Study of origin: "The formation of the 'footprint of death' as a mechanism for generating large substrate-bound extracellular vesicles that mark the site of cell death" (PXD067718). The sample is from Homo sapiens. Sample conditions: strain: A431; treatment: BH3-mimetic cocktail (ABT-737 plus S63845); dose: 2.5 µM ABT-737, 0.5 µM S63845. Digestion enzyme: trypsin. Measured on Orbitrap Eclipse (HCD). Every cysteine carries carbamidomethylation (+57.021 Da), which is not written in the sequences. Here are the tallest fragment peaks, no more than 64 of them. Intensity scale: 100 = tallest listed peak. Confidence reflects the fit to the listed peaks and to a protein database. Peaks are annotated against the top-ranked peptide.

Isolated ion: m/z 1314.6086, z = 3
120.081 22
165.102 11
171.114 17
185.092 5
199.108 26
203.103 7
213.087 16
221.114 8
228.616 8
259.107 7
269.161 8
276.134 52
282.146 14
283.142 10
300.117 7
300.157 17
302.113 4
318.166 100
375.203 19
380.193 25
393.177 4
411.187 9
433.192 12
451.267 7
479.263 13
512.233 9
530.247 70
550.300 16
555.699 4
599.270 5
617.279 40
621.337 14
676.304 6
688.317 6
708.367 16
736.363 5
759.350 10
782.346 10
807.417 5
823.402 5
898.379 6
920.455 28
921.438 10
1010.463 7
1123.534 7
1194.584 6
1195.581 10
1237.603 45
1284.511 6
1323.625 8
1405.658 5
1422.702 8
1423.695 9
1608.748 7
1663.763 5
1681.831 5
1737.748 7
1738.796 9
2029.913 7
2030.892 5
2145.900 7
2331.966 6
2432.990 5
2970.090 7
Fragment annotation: {"y2 +TT": 221.114, "y3 +P": 318.166, "y4 +D": 433.192, "y5 +P": 530.247, "y6 +S": 617.279, "y7 +A": 688.317, "y8 +A": 759.350, "y13": 1237.603, "b2 +FQ": 276.134, "b3 +V": 375.203, "b5 +WD": 676.304, "y2-H2O": 203.103, "y3-H2O": 300.157, "y5-H2O": 512.233, "y6-H2O": 599.270, "y12-NH3": 1123.534, "y15-H2O": 1405.658, "b2-NH3": 259.107, "internal VA": 171.114, "internal SP": 185.092, "internal PT": 199.108, "internal DP": 213.087, "internal PGQ": 283.142, "internal SPD": 300.117, "internal WD": 302.113, "internal PPGQ": 380.193, "internal PDPT": 411.187, "internal PPGQV": 479.263, "internal PPGQVA": 550.300, "Imm-F": 120.081}
Candidates:
1) FQVWDYEEGEVEALLDRYFEADPPGQVAASPDPTT (0.90)
Elemental formula: C178H253N41O61 | Monoisotopic mass: 3940.7956 Da | Bonds covered: 11 of 34 | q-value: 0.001 | Protein: 5-hydroxymethyl-dUMP N-hydrolase (DNPH1, O43598) | Species: Homo sapiens | Observed mass: 3940.804 Da